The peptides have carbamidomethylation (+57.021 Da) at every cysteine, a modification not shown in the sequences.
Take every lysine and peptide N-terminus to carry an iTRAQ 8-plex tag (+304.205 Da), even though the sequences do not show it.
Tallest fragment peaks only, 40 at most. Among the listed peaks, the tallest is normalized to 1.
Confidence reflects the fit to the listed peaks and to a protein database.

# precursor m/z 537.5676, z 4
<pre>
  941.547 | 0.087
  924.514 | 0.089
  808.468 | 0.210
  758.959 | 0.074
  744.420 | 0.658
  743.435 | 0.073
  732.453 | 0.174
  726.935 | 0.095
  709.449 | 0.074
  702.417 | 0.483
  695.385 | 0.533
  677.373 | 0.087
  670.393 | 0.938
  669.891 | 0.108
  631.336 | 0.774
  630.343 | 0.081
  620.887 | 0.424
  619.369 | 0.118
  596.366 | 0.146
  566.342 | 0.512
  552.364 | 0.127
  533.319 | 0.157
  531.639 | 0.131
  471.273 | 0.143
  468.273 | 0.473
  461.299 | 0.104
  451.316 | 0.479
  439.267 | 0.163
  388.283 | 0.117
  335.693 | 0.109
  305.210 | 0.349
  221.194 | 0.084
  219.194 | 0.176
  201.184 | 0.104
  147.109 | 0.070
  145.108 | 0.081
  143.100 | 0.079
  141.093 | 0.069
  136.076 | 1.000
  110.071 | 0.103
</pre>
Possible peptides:
- YYIYKIEDK - 99%
Mods: only the fixed ones | Monoisotopic mass: 2146.2442 Da | Precursor mass error: -1.4 ppm | Protein: ADF-H domain-containing protein (PTTT1_LOCUS20710, A0A8J9S638) | Protein positions: 10-18 | Taxon: Phaeodactylum tricornutum | Measured neutral mass: 2146.241 Da | Order not fixed by the main ion series: none
Explained peaks:
<pre>
  941.547 | 0.087 (?)
  924.514 | 0.089 (?)
  808.468 | 0.210 (y(4))
  758.959 | 0.074 (y(7)^2)
  744.420 | 0.658 (b(3))
  743.435 | 0.073 (?)
  732.453 | 0.174 (?)
  726.935 | 0.095 (b(6)^2)
  709.449 | 0.074 (internal-IYK)
  702.417 | 0.483 (y(6)^2)
  695.385 | 0.533 (y(3))
  677.373 | 0.087 (y(3)-H2O)
  670.393 | 0.938 (b(5)^2)
  669.891 | 0.108 (?)
  631.336 | 0.774 (b(2))
  630.343 | 0.081 (?)
  620.887 | 0.424 (y(5)^2)
  619.369 | 0.118 (?)
  596.366 | 0.146 (internal-YK)
  566.342 | 0.512 (y(2))
  552.364 | 0.127 (?)
  533.319 | 0.157 (?)
  531.639 | 0.131 (?)
  471.273 | 0.143 (?)
  468.273 | 0.473 (b(1))
  461.299 | 0.104 (?)
  451.316 | 0.479 (y(1))
  439.267 | 0.163 (?)
  388.283 | 0.117 (?)
  335.693 | 0.109 (?)
  305.210 | 0.349 (whole tag)
  221.194 | 0.084 (?)
  219.194 | 0.176 (?)
  201.184 | 0.104 (?)
  147.109 | 0.070 (?)
  145.108 | 0.081 (?)
  143.100 | 0.079 (?)
  141.093 | 0.069 (?)
  136.076 | 1.000 (imm(Y))
  110.071 | 0.103 (?)
</pre>

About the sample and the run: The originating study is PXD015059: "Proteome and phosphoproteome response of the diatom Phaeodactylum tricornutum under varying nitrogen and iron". The origin of the sample is Phaeodactylum tricornutum. Trypsin digestion, iTRAQ 8-plex labelling, fractionation, IMAC phosphopeptide enrichment for phospho runs, LC-MS/MS on LTQ Orbitrap Velos or Velos Pro. For digestion, trypsin was used. Spectrometer: LTQ Orbitrap Velos.